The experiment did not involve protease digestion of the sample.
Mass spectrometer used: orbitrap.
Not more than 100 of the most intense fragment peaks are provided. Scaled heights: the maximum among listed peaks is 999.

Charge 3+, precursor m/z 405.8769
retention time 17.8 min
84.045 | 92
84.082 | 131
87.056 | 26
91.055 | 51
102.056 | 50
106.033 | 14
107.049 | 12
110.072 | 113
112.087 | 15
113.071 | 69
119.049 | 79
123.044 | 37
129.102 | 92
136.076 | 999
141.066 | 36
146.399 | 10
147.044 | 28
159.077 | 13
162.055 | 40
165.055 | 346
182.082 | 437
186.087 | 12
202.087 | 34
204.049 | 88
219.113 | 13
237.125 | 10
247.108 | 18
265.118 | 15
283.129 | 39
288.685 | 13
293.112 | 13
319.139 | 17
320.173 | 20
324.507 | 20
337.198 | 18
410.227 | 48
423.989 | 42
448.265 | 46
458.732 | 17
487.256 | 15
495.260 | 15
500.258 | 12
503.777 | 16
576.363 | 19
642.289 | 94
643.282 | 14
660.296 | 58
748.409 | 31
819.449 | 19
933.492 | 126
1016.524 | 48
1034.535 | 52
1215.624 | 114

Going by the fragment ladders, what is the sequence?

The precursor m/z of 405.8769 at charge 3+ translates to a neutral mass of 1214.609 Da.

Here is the b series, read from the N-terminus and starting from a proton (1.007):
b2 320.173: +319.166 = a gap that fits R + Y (order open)
b3 448.265: +128.092 = K
b4 576.363: +128.098 = K
b6 748.409: +172.046 = a gap that fits D + G (order open)
b7 819.449: +71.040 = A
b8 933.492: +114.043 = N
b9 1034.535: +101.043 = T
Going from the last b ion to the whole peptide (MH+ minus water): 163.07 = Y

So far the sequence reads [319.166 Da]KK[172.046 Da]ANTY, with masses in place of the unread parts.

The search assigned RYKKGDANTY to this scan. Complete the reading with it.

- RY: calculated 319.164, observed 319.166
- GD: calculated 172.048, observed 172.046
Total: 1214.604 Da calculated, 1214.609 Da from the precursor.

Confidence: 0.99
Peak annotations:
| m/z | ion |
|---|---|
| 84.082 | immonium K-NH3 |
| 87.056 | immonium N |
| 112.087 | immonium R-NH3 |
| 136.076 | immonium Y |
| 182.082 | y(1) |
| 186.087 | int(AN) |
| 265.118 | y(2)-H2O |
| 283.129 | y(2) |
| 288.685 | b(4) 2+ |
| 320.173 | b(2) |
| 410.227 | b(7) 2+ |
| 448.265 | b(3) |
| 458.732 | b(8)-NH3 2+ |
| 576.363 | b(4) |
| 748.409 | b(6) |
| 819.449 | b(7) |
| 933.492 | b(8) |
| 1016.524 | b(9)-H2O |
| 1034.535 | b(9) |